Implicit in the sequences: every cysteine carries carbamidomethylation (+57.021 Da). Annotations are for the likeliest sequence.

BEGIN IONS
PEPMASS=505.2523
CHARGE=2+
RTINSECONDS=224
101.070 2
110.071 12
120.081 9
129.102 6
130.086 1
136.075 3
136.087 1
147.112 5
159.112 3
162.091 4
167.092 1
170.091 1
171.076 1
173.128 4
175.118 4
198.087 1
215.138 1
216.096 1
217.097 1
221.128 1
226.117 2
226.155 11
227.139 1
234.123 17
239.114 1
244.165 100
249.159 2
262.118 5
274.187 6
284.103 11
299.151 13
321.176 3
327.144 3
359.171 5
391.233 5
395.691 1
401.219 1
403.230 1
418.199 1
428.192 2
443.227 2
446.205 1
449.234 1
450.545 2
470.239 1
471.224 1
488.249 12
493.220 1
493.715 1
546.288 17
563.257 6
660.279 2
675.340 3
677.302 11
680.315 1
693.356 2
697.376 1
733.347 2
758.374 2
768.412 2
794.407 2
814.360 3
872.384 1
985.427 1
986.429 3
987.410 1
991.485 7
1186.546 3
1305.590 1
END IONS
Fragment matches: 147.112 [y1 +K], 321.176 [y3 +SS], 449.234 [y4 +Q], 546.288 [y5 +P], 693.356 [y6 +F], 794.407 [y7 +T], 216.096 [b2 +QS], 129.102 [y1-18], 130.086 [y1-17], 675.340 [y6-18], 198.087 [b2-18], 446.205 [b4-18], 101.070 [a1], 120.081 [imm. F]
Candidate: QSTFPQSSK
ID confidence: 90%
Also possible: nothing close
Mods: none; Molecular formula: C43H68N12O16; Monoisotopic mass: 1008.4876 Da; Error: +2.4 ppm; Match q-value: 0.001; Precursor neutral mass: 1008.490 Da

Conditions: Proteins were cut into peptides with trypsin. The data come from Orbitrap Fusion Lumos.